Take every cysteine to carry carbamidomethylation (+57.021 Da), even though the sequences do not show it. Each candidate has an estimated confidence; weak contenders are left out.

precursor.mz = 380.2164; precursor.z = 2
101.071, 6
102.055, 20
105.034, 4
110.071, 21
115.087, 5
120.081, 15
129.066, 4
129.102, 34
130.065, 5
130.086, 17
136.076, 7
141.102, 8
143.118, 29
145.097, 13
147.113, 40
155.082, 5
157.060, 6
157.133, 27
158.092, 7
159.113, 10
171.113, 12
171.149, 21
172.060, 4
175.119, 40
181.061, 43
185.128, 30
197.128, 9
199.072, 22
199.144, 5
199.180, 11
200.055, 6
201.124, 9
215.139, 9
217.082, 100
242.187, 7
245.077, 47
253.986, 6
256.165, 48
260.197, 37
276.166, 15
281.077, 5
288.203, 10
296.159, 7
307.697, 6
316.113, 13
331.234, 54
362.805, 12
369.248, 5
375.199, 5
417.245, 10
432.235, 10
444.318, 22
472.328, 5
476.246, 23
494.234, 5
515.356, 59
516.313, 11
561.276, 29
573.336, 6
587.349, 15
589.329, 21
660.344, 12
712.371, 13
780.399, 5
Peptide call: DEAIALK
Reliability: 0.99
Lower-ranked matches: nothing close
Modifications: none | Elemental formula: C33H58N8O12 | Calculated monoisotopic mass: 758.4174 Da | Mass error: +1.1 ppm | Matched intensity: 45% | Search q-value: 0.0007 | Protein match: Cyclopropane mycolic acid synthase 2 (cmaA2, P9WPB5) | Position in protein: 263-269 | Stretches of unproven order: D1-E2
Peak annotations:
102.055 → E immonium
129.102 → y1-H2O+
130.086 → y1-NH3+
147.113 → y1+
217.082 → a2+
242.187 → y2-H2O+
245.077 → b2+
256.165 → internal-AIA
260.197 → y2+
316.113 → b3+
331.234 → y3+
369.248 → internal-AIAL
444.318 → y4+
515.356 → y5+

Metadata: Organisms in this study: Homo sapiens and Mycobacterium tuberculosis H37Rv. Proof-of-concept study testing whether pulmonary tuberculosis can be diagnosed from exhaled breath condensate (EBC) by detecting Mycobacterium tuberculosis lipids, lipoarabinomannan and proteins. Label-free proteomics compared individual EBCs from smear-positive adult TB patients and culture- or smear-positive children with healthy adults, healthy children and adults with bacterial pneumonia, and followed some children during anti-TB treatment. Sample conditions: material: exhaled breath condensate; extract: total protein, trypsin digest. Protease: trypsin. What were the spectra measured on? Q Exactive HF-X.